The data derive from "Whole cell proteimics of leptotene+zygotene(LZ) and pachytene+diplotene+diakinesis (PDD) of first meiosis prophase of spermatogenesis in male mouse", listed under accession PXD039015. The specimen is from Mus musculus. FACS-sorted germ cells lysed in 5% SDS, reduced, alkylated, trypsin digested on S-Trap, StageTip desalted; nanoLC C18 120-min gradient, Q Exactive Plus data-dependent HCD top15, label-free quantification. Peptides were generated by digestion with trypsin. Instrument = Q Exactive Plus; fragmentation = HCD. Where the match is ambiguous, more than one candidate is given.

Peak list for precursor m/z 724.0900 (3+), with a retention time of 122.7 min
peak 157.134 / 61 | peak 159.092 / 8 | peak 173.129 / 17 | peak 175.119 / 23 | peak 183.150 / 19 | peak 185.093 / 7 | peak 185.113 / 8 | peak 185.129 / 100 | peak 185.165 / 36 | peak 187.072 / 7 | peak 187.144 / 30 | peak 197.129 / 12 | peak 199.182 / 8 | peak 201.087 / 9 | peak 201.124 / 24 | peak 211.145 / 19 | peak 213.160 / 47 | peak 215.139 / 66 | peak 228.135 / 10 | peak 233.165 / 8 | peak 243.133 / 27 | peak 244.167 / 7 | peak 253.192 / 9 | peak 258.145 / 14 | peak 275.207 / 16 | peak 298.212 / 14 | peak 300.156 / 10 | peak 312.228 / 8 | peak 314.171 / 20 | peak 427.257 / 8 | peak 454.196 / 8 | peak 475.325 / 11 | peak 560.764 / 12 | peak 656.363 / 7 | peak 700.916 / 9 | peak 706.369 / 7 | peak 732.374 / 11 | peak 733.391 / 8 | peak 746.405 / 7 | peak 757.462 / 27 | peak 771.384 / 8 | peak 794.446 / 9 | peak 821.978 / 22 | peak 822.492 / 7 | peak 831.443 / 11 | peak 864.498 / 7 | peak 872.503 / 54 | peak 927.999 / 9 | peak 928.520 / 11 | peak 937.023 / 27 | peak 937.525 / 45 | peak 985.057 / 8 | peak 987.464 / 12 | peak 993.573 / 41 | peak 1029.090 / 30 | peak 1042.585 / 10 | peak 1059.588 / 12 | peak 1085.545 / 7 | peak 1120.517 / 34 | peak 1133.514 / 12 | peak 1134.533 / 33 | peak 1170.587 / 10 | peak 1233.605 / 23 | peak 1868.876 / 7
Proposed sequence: IALETELSNIRNELVSLKK
Match probability: 0.99
Modified residues: none
Molecular formula: C95H168N26O31
Mass error: +5.2 ppm
Cleavages seen: 9 of 18
Protein: Synaptonemal complex protein 1 (Sycp1, Q62209)
Organism: Mus musculus
Neutral mass: 2169.248 Da
Matched peaks:
peak 157.134 / 61 a2 | peak 159.092 / 8 unknown | peak 173.129 / 17 unknown | peak 175.119 / 23 unknown | peak 183.150 / 19 unknown | peak 185.093 / 7 unknown | peak 185.113 / 8 unknown | peak 185.129 / 100 b2 | peak 185.165 / 36 unknown | peak 187.072 / 7 unknown | peak 187.144 / 30 unknown | peak 197.129 / 12 unknown | peak 199.182 / 8 unknown | peak 201.087 / 9 unknown | peak 201.124 / 24 unknown | peak 211.145 / 19 unknown | peak 213.160 / 47 unknown | peak 215.139 / 66 unknown | peak 228.135 / 10 unknown | peak 233.165 / 8 unknown | peak 243.133 / 27 unknown | peak 244.167 / 7 unknown | peak 253.192 / 9 unknown | peak 258.145 / 14 unknown | peak 275.207 / 16 y2 | peak 298.212 / 14 b3 | peak 300.156 / 10 unknown | peak 312.228 / 8 unknown | peak 314.171 / 20 ALE internal | peak 427.257 / 8 b4 | peak 454.196 / 8 unknown | peak 475.325 / 11 y4 | peak 560.764 / 12 unknown | peak 656.363 / 7 unknown | peak 700.916 / 9 y12²⁺ | peak 706.369 / 7 unknown | peak 732.374 / 11 unknown | peak 733.391 / 8 b13-H2O²⁺ | peak 746.405 / 7 unknown | peak 757.462 / 27 y13²⁺ | peak 771.384 / 8 unknown | peak 794.446 / 9 unknown | peak 821.978 / 22 y14²⁺ | peak 822.492 / 7 unknown | peak 831.443 / 11 unknown | peak 864.498 / 7 unknown | peak 872.503 / 54 y15²⁺ | peak 927.999 / 9 unknown | peak 928.520 / 11 y16-NH3²⁺ | peak 937.023 / 27 y16²⁺ | peak 937.525 / 45 y16²⁺ isotope | peak 985.057 / 8 y17-NH3²⁺ | peak 987.464 / 12 unknown | peak 993.573 / 41 y17²⁺ | peak 1029.090 / 30 y18²⁺ | peak 1042.585 / 10 unknown | peak 1059.588 / 12 unknown | peak 1085.545 / 7 unknown | peak 1120.517 / 34 unknown | peak 1133.514 / 12 unknown | peak 1134.533 / 33 unknown | peak 1170.587 / 10 unknown | peak 1233.605 / 23 unknown | peak 1868.876 / 7 unknown